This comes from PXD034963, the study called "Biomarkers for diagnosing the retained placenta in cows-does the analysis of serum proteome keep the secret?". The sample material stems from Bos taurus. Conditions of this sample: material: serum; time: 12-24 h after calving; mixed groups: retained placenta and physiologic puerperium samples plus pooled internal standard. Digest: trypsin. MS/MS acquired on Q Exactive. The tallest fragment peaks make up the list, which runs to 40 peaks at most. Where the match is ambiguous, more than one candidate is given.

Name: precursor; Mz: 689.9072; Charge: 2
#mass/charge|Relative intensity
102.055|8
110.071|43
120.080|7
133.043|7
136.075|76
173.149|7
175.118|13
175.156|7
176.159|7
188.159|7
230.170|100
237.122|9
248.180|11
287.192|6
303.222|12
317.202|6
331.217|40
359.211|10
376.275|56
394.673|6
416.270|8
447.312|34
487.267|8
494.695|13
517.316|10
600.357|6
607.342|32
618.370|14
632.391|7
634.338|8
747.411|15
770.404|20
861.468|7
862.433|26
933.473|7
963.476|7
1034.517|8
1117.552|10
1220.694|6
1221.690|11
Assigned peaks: 102.06 is imm(E); 120.08 is imm(F); 230.17 is cleaved tag; 331.22 is a1; 359.21 is b1; 376.28 is y1; 487.27 is b2; 632.39 is y3; 634.34 is b3
Sequences that fit:
1. (tmt)-EQFLQQK(tmt) [fairly confident, 95%]
Modifications: a TMT 6/10/11-plex tag on the N-terminus and a TMT 6/10/11-plex tag on K7; Chemical formula: C57[13C]8H105N13[15N]2O17; Error: -1.7 ppm; Matched intensity: 35%; Bonds covered: 5 of 6; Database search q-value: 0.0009; Source protein: Golgin A3 (GOLGA3, A0AAA9SFD3); Residues: 832-838; Measured neutral mass: 1377.800 Da; Residues whose order the peaks leave open: none